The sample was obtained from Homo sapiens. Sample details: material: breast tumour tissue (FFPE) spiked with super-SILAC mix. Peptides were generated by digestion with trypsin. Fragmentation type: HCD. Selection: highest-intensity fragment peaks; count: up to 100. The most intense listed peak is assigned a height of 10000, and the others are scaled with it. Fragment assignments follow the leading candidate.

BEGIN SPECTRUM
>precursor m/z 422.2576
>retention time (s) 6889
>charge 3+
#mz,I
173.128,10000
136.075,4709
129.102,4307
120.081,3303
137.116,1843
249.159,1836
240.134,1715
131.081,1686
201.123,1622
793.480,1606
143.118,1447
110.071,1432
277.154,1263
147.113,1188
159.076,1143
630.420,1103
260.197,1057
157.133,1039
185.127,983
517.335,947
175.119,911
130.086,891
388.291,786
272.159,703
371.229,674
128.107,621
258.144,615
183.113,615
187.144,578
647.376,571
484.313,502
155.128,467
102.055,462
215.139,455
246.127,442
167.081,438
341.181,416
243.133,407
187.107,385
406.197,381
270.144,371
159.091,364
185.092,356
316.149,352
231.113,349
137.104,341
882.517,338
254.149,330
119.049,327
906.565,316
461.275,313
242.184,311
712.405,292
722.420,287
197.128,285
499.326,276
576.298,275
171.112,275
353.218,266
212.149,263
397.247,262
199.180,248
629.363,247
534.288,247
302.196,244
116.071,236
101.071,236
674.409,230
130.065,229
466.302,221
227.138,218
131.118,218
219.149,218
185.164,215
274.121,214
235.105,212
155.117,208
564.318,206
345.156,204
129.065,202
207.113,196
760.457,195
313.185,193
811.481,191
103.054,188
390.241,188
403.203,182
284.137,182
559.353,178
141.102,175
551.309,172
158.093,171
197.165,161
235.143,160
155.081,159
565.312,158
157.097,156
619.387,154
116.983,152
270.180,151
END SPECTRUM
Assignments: 173.128 [a2]; 136.075 [Y immonium]; 129.102 [y1-H2O]; 201.123 [b2]; 793.480 [y6]; 147.113 [y1]; 630.420 [y5]; 260.197 [y2]; 517.335 [y4]; 130.086 [y1-NH3]; 388.291 [y3]; 272.159 [LSA internal]; 371.229 [LEK internal]; 183.113 [b2-H2O]; 484.313 [LEKL internal]; 102.055 [E immonium]; 341.181 [b4-H2O]; 406.197 [YLE internal]; 270.144 [b3-H2O]; 254.149 [LSA-H2O internal]; 906.565 [y7]; 461.275 [AIYL internal]; 242.184 [y2-H2O]; 499.326 [y4-H2O]; 353.218 [LEK-H2O internal]; 397.247 [y6^2+]; 534.288 [YLEK internal]; 390.241 [IYL internal]; 551.309 [b10-NH3^2+]
Leading candidate: SLSAIYLEKLK (99%)
Calculated monoisotopic mass: 1263.7438 Da
Share of listed intensity explained: 50%
Cleavages seen: 8 of 10
Protein: Plectin (PLEC, Q15149)
Residues: 1216-1226
Precursor neutral mass: 1263.751 Da
Order not fixed by the main ion series: S1-L2, S3-A4